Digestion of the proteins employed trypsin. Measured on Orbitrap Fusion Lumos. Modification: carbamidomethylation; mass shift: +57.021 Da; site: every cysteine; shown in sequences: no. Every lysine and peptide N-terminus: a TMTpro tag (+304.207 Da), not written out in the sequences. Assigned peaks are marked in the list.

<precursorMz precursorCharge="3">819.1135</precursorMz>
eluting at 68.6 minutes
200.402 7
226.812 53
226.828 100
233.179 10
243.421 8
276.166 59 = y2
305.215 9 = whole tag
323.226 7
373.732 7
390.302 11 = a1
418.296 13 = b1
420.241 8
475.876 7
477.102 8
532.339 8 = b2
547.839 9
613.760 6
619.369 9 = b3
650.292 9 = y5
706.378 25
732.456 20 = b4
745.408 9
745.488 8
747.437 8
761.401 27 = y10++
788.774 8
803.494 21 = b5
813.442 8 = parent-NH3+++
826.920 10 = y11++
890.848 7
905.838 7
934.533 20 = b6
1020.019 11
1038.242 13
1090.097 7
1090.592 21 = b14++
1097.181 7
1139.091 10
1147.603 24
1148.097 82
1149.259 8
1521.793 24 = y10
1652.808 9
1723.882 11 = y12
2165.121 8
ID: INSLAMPVKNEVCDTR, 0.99
PTMs: only the fixed ones | Chemical formula: C92[13C]14H181N25[15N]4O32S2 | Precursor error: -1.4 ppm | Share of listed intensity explained: 37% | Bond coverage: 8 of 15 | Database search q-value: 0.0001 | Neutral mass: 2454.319 Da